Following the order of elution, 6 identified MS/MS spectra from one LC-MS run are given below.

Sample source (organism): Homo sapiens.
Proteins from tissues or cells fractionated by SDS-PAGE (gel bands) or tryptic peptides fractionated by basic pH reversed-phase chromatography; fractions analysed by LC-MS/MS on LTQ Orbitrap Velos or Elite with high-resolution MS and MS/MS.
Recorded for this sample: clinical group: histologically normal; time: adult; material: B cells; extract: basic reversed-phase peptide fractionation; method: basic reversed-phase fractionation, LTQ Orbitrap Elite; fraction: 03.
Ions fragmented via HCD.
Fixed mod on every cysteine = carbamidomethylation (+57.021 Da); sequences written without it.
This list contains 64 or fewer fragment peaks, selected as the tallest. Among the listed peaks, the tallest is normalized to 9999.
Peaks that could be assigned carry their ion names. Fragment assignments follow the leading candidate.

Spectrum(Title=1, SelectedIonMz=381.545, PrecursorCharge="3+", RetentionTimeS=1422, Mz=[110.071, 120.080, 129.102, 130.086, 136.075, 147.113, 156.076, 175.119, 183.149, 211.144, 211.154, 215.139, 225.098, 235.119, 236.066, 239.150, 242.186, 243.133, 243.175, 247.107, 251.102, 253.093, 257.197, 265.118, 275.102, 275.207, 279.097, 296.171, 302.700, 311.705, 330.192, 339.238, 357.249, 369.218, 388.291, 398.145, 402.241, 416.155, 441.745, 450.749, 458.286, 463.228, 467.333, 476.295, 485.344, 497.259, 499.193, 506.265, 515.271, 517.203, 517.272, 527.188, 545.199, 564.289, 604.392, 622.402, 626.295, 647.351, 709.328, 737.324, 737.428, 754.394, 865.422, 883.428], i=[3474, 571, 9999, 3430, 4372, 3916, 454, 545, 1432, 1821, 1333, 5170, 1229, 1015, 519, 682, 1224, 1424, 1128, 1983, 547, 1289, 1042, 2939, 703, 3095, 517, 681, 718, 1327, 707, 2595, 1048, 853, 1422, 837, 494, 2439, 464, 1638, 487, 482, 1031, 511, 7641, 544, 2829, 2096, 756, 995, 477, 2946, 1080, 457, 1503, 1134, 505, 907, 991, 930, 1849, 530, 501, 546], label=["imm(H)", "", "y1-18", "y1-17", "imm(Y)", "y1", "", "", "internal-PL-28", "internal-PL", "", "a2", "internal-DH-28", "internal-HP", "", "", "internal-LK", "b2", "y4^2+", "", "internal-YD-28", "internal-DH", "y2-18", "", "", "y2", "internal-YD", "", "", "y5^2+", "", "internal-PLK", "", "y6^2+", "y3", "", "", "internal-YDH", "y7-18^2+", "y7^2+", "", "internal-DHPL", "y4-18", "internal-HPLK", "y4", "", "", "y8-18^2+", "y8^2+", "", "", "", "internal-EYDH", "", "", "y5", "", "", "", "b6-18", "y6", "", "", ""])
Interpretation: LEYDHPLKK
Confidence: high
Competing matches: none
Modifications: none
Calculated monoisotopic mass: 1141.6132 Da
Observed mass: 1141.613 Da

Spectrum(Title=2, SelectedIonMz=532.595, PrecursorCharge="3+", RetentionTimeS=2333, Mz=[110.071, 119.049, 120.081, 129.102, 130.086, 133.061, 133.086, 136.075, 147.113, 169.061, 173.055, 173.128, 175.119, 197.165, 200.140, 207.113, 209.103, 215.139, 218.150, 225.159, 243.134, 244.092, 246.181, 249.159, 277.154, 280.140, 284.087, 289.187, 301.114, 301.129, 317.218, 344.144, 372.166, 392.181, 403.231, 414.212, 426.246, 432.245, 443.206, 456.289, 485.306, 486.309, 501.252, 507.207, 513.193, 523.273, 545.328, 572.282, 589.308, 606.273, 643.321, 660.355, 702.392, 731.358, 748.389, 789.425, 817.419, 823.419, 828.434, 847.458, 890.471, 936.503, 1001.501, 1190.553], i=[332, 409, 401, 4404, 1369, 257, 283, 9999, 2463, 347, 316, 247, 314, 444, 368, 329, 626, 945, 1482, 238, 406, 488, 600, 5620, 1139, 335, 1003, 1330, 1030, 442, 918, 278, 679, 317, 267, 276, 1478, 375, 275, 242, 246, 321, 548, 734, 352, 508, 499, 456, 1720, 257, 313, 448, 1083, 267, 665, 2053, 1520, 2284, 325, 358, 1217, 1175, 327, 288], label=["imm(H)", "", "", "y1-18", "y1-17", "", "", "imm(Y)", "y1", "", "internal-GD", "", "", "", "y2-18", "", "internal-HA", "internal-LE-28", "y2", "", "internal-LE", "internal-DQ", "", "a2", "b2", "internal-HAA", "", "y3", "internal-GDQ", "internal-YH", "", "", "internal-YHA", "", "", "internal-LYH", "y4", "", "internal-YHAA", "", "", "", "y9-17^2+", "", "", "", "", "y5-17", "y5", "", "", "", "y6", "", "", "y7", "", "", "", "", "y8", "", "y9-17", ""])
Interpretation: YLEGDQTSLYHAAK
Confidence: high
Competing matches: none
Modifications: none
Calculated monoisotopic mass: 1594.7627 Da
Observed mass: 1594.763 Da

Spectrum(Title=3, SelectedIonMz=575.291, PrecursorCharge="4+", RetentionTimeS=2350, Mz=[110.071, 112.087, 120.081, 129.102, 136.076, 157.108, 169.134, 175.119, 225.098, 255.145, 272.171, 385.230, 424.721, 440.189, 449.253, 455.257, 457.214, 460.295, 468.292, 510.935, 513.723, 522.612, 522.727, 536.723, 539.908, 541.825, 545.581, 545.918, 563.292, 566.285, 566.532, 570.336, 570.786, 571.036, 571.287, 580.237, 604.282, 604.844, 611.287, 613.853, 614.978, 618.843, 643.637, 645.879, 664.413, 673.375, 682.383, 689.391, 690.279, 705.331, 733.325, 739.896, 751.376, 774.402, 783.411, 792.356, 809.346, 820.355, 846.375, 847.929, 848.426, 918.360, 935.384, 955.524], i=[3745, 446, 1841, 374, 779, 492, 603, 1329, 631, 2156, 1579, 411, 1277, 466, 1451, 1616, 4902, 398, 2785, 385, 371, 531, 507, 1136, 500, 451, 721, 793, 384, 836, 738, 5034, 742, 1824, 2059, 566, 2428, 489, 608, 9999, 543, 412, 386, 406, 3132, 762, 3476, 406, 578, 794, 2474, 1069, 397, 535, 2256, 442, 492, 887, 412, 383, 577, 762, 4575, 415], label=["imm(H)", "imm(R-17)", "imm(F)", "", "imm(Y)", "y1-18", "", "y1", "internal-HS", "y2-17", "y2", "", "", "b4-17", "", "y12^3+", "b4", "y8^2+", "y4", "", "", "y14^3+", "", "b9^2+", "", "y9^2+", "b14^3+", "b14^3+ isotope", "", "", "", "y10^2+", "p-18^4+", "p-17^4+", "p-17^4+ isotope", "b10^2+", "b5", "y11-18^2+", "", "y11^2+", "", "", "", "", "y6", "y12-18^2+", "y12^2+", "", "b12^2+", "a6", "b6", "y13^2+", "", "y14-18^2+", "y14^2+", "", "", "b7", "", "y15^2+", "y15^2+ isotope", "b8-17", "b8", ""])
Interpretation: RQGDFESDHSGYVRPVPVPR
Confidence: high
Competing matches: none
Modifications: none
Calculated monoisotopic mass: 2297.1301 Da
Observed mass: 2297.135 Da

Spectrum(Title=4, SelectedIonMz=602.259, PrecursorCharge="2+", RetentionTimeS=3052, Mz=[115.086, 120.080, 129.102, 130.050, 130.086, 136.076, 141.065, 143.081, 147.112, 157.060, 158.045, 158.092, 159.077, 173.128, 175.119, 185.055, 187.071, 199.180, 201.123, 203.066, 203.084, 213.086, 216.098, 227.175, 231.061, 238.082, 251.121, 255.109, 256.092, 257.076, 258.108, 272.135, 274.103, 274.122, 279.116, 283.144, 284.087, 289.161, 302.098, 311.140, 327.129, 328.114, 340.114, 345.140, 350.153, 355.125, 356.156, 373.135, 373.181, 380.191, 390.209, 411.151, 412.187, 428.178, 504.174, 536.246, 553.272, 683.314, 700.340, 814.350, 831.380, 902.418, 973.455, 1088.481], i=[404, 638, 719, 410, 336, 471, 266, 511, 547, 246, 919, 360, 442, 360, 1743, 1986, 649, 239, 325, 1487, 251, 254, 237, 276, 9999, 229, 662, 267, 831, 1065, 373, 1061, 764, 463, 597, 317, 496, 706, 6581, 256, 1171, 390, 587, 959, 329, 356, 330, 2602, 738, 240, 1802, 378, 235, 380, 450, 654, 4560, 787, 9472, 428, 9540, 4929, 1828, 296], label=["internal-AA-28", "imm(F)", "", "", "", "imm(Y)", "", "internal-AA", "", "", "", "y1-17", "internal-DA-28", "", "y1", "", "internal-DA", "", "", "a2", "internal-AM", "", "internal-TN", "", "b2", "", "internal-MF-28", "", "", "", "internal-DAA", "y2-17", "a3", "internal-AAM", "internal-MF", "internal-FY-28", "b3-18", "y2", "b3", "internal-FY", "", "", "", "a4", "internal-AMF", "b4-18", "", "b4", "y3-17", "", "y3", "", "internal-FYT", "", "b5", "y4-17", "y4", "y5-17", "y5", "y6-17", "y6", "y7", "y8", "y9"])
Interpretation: N[Deamidated]DAAMFYTNR
Confidence: high
Competing matches: none
Modifications: deamidation on N1
Calculated monoisotopic mass: 1202.5026 Da
Observed mass: 1202.503 Da

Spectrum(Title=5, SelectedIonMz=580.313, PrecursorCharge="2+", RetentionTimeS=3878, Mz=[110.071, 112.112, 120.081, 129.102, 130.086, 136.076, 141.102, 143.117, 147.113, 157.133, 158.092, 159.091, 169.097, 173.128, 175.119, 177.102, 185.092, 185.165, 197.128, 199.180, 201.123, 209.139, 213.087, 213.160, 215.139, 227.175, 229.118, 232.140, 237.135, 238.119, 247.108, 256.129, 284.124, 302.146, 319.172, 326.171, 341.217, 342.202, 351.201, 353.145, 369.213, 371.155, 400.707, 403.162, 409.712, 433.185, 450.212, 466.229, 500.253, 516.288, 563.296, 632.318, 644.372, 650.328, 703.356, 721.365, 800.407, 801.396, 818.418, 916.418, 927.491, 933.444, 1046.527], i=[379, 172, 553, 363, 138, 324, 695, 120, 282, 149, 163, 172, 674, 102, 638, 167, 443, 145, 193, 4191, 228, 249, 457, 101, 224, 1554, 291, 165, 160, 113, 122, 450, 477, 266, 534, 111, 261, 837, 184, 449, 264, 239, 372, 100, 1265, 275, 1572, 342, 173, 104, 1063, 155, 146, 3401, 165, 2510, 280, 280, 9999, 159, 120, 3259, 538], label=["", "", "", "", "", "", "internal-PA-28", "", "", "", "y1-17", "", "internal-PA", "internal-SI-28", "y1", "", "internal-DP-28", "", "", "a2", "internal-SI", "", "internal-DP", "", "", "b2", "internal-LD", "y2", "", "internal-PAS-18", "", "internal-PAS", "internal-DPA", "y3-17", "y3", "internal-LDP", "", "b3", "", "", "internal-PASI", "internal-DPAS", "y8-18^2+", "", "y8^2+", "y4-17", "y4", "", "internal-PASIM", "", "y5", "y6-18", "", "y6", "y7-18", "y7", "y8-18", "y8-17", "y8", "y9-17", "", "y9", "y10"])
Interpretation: LLDPASIMSGR
Confidence: high
Competing matches: none
Modifications: none
Calculated monoisotopic mass: 1158.6067 Da
Observed mass: 1158.611 Da

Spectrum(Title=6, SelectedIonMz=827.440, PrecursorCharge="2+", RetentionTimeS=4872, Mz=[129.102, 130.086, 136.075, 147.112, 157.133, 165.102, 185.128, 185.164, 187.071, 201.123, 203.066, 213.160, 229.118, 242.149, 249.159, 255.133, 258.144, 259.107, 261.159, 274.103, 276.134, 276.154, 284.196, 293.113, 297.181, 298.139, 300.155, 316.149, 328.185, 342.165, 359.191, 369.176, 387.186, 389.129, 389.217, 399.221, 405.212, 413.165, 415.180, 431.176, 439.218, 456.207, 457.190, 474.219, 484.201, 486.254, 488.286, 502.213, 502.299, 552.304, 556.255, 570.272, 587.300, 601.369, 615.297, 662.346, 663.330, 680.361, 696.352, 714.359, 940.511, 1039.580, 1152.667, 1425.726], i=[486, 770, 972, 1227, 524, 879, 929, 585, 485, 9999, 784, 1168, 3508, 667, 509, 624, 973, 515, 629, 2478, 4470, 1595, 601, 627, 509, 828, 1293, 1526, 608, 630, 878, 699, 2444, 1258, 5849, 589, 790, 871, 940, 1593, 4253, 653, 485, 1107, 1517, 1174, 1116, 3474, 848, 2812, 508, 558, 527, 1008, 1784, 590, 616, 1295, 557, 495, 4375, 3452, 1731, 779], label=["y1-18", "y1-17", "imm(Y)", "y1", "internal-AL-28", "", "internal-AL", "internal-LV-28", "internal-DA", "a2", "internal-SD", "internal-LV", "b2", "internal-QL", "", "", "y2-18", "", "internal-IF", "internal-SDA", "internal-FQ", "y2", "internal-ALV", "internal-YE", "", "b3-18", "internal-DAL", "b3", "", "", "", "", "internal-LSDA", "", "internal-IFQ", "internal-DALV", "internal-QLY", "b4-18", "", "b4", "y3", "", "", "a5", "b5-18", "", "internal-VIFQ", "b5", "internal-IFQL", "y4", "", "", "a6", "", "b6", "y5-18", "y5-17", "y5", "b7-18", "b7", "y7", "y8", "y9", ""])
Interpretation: DLSDALVIFQLYEK
Confidence: high
Competing matches: none
Modifications: none
Calculated monoisotopic mass: 1652.8661 Da
Observed mass: 1652.865 Da